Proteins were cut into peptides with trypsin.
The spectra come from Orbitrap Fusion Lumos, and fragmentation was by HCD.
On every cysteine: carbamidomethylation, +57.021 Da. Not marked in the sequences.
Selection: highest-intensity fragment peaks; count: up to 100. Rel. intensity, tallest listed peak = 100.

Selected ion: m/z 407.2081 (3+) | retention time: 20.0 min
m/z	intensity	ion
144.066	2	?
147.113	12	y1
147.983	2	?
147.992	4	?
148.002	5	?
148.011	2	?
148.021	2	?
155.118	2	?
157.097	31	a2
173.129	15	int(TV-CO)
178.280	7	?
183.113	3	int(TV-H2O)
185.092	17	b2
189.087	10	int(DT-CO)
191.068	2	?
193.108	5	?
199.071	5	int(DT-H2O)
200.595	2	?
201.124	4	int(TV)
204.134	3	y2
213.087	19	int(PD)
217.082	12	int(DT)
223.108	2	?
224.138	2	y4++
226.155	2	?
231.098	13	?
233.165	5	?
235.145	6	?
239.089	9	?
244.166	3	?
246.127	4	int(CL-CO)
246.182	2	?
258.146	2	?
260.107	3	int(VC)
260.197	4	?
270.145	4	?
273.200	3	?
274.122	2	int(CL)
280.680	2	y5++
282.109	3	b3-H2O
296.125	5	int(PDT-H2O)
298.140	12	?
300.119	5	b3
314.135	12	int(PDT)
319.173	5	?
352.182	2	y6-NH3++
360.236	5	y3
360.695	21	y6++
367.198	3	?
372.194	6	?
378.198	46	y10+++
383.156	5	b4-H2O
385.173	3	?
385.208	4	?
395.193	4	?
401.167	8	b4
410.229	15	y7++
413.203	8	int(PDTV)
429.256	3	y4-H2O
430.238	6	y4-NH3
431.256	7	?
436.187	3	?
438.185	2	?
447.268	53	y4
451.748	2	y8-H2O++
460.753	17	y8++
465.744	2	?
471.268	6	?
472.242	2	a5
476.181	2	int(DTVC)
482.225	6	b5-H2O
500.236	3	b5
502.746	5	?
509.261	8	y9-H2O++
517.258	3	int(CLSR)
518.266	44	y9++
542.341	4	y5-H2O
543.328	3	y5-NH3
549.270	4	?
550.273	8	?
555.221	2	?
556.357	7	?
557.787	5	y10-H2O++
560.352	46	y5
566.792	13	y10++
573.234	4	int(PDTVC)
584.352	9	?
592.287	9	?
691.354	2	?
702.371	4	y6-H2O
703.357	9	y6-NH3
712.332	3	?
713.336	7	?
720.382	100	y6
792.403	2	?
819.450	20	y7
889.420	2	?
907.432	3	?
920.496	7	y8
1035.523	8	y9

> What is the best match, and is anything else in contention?
SPDTVCLSRGK, near certain